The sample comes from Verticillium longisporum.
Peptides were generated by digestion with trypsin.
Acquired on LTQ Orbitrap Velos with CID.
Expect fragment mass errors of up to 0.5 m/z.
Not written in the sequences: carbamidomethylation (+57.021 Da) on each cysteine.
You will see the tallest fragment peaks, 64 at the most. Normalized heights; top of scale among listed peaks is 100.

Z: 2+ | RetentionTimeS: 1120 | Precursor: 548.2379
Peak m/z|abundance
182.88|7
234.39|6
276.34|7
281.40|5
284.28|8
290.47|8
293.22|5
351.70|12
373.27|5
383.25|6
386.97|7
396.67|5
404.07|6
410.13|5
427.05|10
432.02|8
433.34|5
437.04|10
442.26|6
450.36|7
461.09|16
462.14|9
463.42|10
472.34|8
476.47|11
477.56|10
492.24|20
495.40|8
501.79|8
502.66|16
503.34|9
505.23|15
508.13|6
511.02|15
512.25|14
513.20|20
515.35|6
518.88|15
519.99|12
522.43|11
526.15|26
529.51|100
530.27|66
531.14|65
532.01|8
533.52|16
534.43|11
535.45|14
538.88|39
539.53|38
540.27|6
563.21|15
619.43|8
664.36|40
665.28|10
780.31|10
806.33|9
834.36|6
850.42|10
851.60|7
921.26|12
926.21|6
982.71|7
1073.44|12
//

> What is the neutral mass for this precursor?
Neutral mass: 1094.461 Da; formula: (m/z − 1.00728) × 2.

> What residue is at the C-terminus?
The residue is arginine (R).

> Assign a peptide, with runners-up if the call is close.
#1 SSAWTASDDR (confidence 0.99)

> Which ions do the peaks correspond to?
a4+ 404.07
b4+ 432.02
y4+ 492.24
b5-H2O+ 515.35
prec-H2O++ 538.88
y5+ 563.21
y6+ 664.36
y6+ iso1 665.28
b8+ 806.33
y7+ 850.42
b9+ or y8+ 921.26

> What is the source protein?
NADH:ubiquinone oxidoreductase intermediate-associated protein 30 domain-containing protein (HYQ45_003007, A0A8I3AYA9), residues 18 to 27; the same sequence is also encoded elsewhere (other genes: 1).

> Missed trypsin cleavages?
None.